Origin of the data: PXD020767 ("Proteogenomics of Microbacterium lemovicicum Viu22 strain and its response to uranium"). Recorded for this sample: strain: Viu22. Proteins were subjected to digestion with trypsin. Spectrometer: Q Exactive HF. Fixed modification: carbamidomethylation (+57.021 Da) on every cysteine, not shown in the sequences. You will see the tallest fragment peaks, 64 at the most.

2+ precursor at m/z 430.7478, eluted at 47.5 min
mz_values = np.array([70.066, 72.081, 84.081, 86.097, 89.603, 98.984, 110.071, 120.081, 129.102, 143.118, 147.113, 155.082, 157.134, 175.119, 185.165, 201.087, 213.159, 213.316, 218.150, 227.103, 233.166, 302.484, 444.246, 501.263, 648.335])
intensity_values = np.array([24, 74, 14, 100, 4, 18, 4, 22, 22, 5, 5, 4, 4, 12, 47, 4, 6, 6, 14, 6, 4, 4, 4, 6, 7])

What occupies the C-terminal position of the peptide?
That is lysine (K).

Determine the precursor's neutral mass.
Result 859.481 Da; calc: (m/z − 1.00728) × 2.

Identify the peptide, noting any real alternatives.
VLFGPEAK (near certain, 99%)

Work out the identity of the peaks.
imm(P) = 70.066; imm(V) = 72.081; imm(K-NH3) = 84.081; imm(L/I) = 86.097; imm(F) = 120.081; y1-H2O = 129.102; y1 = 147.113; int GP = 155.082; a2 = 185.165; int EA = 201.087; b2 = 213.159; y2 = 218.150; int PE = 227.103; y4 = 444.246; y5 = 501.263; y6 = 648.335